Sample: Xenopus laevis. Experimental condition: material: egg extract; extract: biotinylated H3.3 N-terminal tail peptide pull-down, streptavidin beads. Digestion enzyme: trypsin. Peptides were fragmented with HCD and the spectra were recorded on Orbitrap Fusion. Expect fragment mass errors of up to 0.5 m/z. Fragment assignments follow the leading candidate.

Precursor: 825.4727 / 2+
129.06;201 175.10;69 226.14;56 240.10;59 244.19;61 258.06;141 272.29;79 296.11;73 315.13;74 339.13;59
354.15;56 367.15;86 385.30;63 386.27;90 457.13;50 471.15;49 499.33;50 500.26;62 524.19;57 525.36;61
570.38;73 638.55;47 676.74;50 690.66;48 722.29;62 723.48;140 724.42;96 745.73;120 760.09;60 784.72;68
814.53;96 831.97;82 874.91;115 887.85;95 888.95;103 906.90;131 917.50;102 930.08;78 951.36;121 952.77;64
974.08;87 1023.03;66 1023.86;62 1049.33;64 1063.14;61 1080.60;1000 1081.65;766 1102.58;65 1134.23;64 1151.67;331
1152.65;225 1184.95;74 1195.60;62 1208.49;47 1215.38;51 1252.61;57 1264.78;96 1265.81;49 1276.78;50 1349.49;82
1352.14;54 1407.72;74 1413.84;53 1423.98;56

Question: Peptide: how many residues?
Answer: Length: 15 residues.

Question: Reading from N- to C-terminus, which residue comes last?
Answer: Arginine, R.

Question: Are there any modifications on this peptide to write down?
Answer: Modifications to report: none.

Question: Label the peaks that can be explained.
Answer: {"y1+": 175.10, "y2+": 272.29, "y3+": 385.30, "y6+": 723.48, "y9+": 1080.60, "y10+": 1151.67, "y11+": 1264.78, "b2+": 129.06, "b3+": 258.06, "b4+": 386.27, "b5+": 499.33, "b6+": 570.38, "b8+": 814.53, "y3-H2O+": 367.15, "b3-H2O+": 240.10, "a5+": 471.15, "y9+ M+1": 1081.65}

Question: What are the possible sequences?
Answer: AGEQLAPFLPQLIPR (prob. 99%)

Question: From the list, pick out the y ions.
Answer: y1, y2, y3, y6, y9, y10 and y11.

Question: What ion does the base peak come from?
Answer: Ion: y9+. m/z: 1080.60. Corresponds to the last 9 residues (PFLPQLIPR), charge 1+.

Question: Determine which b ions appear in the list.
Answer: b2, b3, b4, b5, b6 and b8.

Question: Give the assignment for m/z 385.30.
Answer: The identity of the m/z 385.30 peak is y3+: the last 3 residues (IPR), charge 1+.